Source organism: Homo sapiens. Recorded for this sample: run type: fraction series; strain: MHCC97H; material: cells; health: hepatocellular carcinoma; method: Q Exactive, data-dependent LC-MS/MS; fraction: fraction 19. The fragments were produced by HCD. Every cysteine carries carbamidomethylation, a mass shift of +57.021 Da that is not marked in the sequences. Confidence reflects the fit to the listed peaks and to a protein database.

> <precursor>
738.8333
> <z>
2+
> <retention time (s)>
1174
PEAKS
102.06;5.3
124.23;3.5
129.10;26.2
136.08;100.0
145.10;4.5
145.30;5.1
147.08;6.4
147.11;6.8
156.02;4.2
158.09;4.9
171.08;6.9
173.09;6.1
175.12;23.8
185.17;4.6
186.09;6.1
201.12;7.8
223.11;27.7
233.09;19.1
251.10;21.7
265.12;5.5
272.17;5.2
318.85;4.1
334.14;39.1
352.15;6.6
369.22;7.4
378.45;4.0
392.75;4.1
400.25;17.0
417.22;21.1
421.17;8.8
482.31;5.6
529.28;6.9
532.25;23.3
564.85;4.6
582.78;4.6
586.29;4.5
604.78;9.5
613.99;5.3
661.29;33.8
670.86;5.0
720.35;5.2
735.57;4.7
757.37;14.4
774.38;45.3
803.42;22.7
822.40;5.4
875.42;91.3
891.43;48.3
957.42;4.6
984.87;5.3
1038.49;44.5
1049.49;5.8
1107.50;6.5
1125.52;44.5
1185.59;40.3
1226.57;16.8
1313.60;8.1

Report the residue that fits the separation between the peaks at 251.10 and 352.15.
The gap is 101.05, which matches threonine (T), residue mass 101.05.

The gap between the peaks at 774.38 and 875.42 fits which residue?
The peaks are 101.04 apart, matching threonine (T) with residue mass 101.05.

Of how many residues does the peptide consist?
12 residues.

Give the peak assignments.
136.08 imm(Y); 875.42 y7; 774.38 y6; 1125.52 y9; 1038.49 y8; 334.14 b3-H2O; 661.29 y5; 223.11 a2; 175.12 y1; 532.25 y4; 251.10 b2; 417.22 y3; 233.09 b2-H2O; 1226.57 y10; 604.78 y10-H2O++; 421.17 b4-H2O; 1313.60 y11; 352.15 b3; 265.12 internal-YT; 102.06 imm(E); 158.09 y1-NH3

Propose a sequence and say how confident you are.
YSTSYTLEDQNR (secure, 99%)